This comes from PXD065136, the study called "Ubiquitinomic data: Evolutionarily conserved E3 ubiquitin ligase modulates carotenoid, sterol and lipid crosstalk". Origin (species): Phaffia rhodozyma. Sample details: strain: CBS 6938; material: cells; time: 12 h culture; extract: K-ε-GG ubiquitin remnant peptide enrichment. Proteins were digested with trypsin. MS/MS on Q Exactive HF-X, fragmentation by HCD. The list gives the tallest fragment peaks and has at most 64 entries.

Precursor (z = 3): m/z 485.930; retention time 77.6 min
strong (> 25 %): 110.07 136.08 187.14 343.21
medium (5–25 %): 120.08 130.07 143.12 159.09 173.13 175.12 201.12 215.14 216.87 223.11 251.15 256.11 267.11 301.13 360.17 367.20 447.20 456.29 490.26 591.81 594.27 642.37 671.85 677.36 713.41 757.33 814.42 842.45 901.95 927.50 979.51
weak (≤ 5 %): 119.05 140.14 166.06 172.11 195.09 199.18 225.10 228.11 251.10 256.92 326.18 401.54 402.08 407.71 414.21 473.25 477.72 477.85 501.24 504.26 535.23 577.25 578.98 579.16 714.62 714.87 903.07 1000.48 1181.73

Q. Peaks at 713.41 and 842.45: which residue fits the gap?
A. Spacing 129.04 -> glutamate (E), residue mass 129.04.

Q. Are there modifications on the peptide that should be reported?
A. Nope.

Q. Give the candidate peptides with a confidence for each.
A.
- LSYLHEAWLPAR	secure

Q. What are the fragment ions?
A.
110.07 H immonium
136.08 Y immonium
159.09 W immonium
172.11 y3^2+
173.13 a2
175.12 y1
201.12 b2
223.11 int(SY-28)
251.10 int(SY)
251.15 int(LH)
267.11 int(HE)
326.18 y3-17
343.21 y3
414.21 int(YLH)
456.29 y4
490.26 y8^2+
501.24 int(SYLH)
642.37 y5
671.85 y11^2+
713.41 y6
842.45 y7
979.51 y8
1000.48 b8

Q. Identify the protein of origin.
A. Predicted metal-binding protein (A0A0F7SPG7), residues 202 to 213.

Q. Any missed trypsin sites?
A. Count: 0.